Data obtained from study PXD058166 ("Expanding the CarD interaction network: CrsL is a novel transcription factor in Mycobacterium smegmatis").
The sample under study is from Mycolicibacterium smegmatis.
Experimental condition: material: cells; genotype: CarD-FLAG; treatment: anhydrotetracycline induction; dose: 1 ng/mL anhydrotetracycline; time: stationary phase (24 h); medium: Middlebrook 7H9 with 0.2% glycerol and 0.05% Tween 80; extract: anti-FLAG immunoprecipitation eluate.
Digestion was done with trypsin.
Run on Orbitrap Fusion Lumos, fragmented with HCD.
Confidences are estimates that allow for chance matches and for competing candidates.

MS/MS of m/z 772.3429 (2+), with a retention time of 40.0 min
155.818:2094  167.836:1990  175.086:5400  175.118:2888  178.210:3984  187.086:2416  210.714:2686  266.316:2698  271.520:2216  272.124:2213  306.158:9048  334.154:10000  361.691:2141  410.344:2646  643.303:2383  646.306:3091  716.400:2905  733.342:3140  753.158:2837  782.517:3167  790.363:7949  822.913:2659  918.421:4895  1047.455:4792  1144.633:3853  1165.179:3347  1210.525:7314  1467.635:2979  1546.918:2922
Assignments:
175.118	y1
306.158	a2
334.154	b2
646.306	y5
733.342	y6
790.363	y7
918.421	y8
1047.455	y9
1210.525	y10
Plausible peptides:
#1 FWYEQGSLDNER, 0.99
Formula: C69H94N18O23 | Bond coverage: 7 of 11 | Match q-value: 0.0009 | Source protein: LprC protein (MSMEG_5005, A0R269) | Location: 104-115 | Neutral mass: 1542.671 Da